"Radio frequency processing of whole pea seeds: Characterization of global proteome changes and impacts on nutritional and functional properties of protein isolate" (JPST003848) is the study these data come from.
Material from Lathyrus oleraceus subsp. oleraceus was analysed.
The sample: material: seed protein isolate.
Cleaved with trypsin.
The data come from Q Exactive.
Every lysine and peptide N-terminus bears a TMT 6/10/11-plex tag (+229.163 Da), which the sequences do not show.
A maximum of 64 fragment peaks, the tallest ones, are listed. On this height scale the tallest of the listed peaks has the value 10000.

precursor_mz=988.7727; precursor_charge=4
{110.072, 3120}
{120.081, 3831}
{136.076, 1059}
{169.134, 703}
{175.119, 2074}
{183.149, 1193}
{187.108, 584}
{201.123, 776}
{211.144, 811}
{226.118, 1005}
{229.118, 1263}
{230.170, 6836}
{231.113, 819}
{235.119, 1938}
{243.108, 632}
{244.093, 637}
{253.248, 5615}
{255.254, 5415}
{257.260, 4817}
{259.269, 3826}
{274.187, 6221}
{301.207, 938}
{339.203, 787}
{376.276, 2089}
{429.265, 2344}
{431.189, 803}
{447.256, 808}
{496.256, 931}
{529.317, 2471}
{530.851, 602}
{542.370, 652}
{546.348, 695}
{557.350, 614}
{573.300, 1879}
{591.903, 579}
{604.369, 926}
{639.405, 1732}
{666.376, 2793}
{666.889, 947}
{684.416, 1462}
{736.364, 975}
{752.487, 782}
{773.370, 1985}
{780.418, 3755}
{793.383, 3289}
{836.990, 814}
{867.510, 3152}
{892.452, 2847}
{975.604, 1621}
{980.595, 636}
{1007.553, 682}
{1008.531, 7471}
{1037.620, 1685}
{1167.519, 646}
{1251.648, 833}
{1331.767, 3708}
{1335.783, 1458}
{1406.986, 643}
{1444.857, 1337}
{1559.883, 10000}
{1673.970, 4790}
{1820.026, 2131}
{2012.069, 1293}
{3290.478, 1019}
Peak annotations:
m/z 175.12: y1 +R
m/z 274.19: y2 +V
m/z 573.30: y5 +PSD
m/z 736.36: y6 +Y
m/z 793.38: y7 +G
m/z 892.45: y8 +V
m/z 301.21: b1 +A
m/z 429.27: b2 +Q
m/z 639.41: b4 +PL
m/z 752.49: b5 +L
m/z 867.51: b6 +D
m/z 980.60: b7 +I
m/z 1037.62: b8 +G
m/z 1335.78: b11 +ANL
m/z 243.11: internal GAN
m/z 339.20: internal QPL
m/z 110.07: immonium H
m/z 120.08: immonium F
m/z 136.08: immonium Y
m/z 230.17: whole tag
Peptide: AQPLLDIGANLAASPHDVASQSDVVFTIVGYPSDVR
Reliability: 90%
Mods: only the fixed ones; Intensity explained: 34%; Backbone bonds with an ion: 14 of 35; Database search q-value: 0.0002; Taxon: Pisum sativum; Neutral mass: 3951.062 Da